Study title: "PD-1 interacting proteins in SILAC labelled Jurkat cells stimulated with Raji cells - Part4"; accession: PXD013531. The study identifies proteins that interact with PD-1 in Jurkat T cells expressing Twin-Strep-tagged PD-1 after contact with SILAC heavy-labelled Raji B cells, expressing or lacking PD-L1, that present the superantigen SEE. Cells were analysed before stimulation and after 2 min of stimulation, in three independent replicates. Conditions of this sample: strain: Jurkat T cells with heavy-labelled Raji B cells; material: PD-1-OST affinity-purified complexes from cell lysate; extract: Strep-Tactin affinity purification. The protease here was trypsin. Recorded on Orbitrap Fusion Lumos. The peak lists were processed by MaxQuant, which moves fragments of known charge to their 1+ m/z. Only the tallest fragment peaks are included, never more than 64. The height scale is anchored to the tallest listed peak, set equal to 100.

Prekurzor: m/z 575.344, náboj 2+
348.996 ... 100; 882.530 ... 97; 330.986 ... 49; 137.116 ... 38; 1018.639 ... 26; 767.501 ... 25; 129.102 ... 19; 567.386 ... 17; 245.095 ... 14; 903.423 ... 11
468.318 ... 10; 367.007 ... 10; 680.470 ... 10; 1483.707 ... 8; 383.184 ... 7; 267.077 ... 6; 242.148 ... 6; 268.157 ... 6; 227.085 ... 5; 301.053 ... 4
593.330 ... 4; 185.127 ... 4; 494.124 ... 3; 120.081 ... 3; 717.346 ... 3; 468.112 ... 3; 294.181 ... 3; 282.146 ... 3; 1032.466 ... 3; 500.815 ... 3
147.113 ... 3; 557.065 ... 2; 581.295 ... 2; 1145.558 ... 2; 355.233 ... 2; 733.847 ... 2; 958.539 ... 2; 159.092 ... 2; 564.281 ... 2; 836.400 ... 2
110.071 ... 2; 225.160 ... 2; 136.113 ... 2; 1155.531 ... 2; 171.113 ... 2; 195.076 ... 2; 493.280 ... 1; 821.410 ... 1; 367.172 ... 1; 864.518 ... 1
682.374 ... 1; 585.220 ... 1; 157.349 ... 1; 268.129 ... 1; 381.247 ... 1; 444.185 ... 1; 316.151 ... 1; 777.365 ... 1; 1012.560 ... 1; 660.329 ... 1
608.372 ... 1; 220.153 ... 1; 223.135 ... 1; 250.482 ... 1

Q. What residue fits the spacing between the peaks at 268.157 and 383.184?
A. With a residue mass of 115.027, aspartate (D) matches the gap of 115.027.

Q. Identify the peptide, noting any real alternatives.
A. MK[+8.0142]DSLVLLGR[+10.0083]
Confidence in the match: 0.99

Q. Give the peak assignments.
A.
185.127	y1
242.148	y2
268.157	b2
316.151	int(DSL)
355.233	y3
383.184	b3
468.318	y4
500.815	y9-H2O++
567.386	y5
680.470	y6
682.374	b6
767.501	y7
864.518	y8-H2O
882.530	y8
1018.639	y9

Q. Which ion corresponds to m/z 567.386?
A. m/z 567.386 corresponds to y5, i.e. the last 5 residues (VLLGR), charge 1+.

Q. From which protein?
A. Probable cytosolic iron-sulfur protein assembly protein CIAO1 (CIAO1, O76071), residues 1 to 10.

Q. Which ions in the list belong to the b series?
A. b2, b3 and b6.

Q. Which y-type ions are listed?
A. y1, y2, y3, y4, y5, y6, y7, y8 and y9.